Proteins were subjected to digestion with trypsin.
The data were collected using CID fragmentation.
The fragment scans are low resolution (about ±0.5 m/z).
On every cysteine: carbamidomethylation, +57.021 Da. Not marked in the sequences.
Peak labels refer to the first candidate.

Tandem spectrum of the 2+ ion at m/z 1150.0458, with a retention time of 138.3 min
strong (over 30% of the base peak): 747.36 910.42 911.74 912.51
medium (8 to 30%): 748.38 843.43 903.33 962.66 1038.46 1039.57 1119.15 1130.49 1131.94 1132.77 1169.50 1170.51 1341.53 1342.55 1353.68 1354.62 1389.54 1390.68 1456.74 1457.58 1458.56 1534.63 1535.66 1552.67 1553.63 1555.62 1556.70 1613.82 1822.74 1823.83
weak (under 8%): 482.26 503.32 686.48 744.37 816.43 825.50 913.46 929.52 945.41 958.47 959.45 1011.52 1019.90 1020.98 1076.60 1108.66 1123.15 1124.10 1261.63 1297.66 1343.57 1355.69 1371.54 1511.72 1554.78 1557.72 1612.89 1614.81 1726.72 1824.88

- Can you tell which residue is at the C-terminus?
  Arginine, i.e. R.

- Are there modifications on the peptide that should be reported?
  No, nothing to report.

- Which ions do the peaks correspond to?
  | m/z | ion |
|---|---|
| 503.32 | y4 |
| 747.36 | y6 |
| 910.42 | y7 |
| 1038.46 | y8 |
| 1169.50 | y9 |
| 1341.53 | y11 |
| 1456.74 | y12 |
| 1555.62 | y13 |
| 1822.74 | y16 |
| 911.74 | y16^2+ |
| 962.66 | y17^2+ |
| 1019.90 | y18^2+ |
| 1076.60 | y19^2+ |
| 744.37 | b7 |
| 843.43 | b8 |
| 958.47 | b9 |
| 1130.49 | b11 |
| 1261.63 | b12 |
| 1389.54 | b13 |
| 1552.67 | b14 |
| 825.50 | b8-H2O |
| 1371.54 | b13-H2O |
| 1534.63 | b14-H2O |
| 748.38 | y6 M+1 |
| 959.45 | b9 M+1 |
| 1170.51 | y9 M+1 |
| 1342.55 | y11 M+1 |
| 1390.68 | b13 M+1 |
| 1457.58 | y12 M+1 |
| 1553.63 | b14 M+1 |
| 1556.70 | y13 M+1 |
| 1823.83 | y16 M+1 |

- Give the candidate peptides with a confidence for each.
  FIDTPGLVDGDMQYPFDVNR
Reliability: probable